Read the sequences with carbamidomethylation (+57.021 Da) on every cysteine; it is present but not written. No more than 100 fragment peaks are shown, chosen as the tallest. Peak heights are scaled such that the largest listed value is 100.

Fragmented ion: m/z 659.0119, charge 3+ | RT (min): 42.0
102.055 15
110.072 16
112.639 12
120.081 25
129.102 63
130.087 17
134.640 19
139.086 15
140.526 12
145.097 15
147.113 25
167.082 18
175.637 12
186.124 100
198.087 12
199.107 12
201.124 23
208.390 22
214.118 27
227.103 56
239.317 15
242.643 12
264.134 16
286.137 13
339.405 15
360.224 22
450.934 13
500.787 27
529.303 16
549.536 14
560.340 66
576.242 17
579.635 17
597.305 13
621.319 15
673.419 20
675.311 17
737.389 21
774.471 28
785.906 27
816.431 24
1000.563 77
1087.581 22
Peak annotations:
  102.055 immonium E
  129.102 y1-H2O
  130.087 y1-NH3
  147.113 y1
  186.124 a2
  199.107 internal PE-CO
  201.124 internal TV
  214.118 b2
  227.103 internal PE
  360.224 y3
  500.787 y9^2
  560.340 y5
  673.419 y6
  774.471 y7
  1000.563 y9
Hits:
1. NVKEGCTVSPETISLNVK (probable)
Chemical formula: C83H143N23O30S; Monoisotopic mass: 1974.0092 Da; Share of listed intensity explained: 55%; Cleavages seen: 7 of 17; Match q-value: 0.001; Protein's organism: Homo sapiens; Measured neutral mass: 1974.014 Da; Residues whose order the peaks leave open: N1-V2, K3-S9, P10-E11, S14-L15, N16-V17

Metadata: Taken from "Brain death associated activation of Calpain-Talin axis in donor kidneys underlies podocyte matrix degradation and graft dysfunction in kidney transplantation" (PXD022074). Species: Homo sapiens. Experimental condition: run type: fraction series; material: kidney cortex biopsy, pooled; fraction: gel slice 08. Proteins were proteolysed with trypsin. Spectrometer: Q Exactive HF.